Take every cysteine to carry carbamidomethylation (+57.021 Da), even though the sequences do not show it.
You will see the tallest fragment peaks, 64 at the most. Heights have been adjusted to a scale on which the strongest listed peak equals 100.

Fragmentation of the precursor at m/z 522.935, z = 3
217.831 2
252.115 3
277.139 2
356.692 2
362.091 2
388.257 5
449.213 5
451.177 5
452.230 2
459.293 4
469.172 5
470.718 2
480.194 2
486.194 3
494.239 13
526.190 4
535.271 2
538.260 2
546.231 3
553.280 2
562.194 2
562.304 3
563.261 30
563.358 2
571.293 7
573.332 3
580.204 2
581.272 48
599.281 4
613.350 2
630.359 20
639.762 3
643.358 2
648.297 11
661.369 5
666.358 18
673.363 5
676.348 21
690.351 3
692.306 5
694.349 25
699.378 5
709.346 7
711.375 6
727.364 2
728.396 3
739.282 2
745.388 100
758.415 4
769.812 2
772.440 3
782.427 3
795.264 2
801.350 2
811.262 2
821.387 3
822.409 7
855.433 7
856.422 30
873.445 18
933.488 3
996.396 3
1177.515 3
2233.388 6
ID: GGHELSLQN(deam)GNAGAIK
P(correct): 0.99
Runners-up: none
Modified residues: deamidation on N9
Calculated monoisotopic mass: 1565.7798 Da
Backbone bonds with an ion: 8 of 15
Taxon: Phytophthora nicotianae
Measured neutral mass: 1565.783 Da
Stretches of unproven order: G1-L5, G13-K16
Fragment assignments:
217.831 2 ?
252.115 3 ?
277.139 2 ?
356.692 2 ?
362.091 2 ?
388.257 5 y4+
449.213 5 ?
451.177 5 ?
452.230 2 ?
459.293 4 y5+
469.172 5 ?
470.718 2 ?
480.194 2 ?
486.194 3 ?
494.239 13 b5+
526.190 4 ?
535.271 2 ?
538.260 2 ?
546.231 3 ?
553.280 2 ?
562.194 2 ?
562.304 3 ?
563.261 30 b6-H2O+
563.358 2 ?
571.293 7 ?
573.332 3 y6+
580.204 2 ?
581.272 48 b6+
599.281 4 ?
613.350 2 ?
630.359 20 y7+
639.762 3 ?
643.358 2 ?
648.297 11 ?
661.369 5 ?
666.358 18 a7+
673.363 5 ?
676.348 21 b7-H2O+
690.351 3 ?
692.306 5 ?
694.349 25 b7+
699.378 5 ?
709.346 7 ?
711.375 6 ?
727.364 2 ?
728.396 3 ?
739.282 2 ?
745.388 100 y8+
758.415 4 ?
769.812 2 ?
772.440 3 ?
782.427 3 ?
795.264 2 ?
801.350 2 ?
811.262 2 ?
821.387 3 ?
822.409 7 b8+
855.433 7 ?
856.422 30 y9-NH3+
873.445 18 y9+
933.488 3 ?
996.396 3 ?
1177.515 3 ?
2233.388 6 ?

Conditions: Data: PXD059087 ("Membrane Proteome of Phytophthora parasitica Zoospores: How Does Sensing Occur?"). Source species: Phytophthora nicotianae. Sample details: material: zoospore flagella membrane fraction; time: zoospore stage; medium: V8 liquid medium, then 2% water agar for 7 days, zoospores released in water; extract: membrane-enriched (Mem-PER), SDS-PAGE gel band in-gel tryptic digest. For digestion, trypsin was used. Note that the instrument was timsTOF Pro.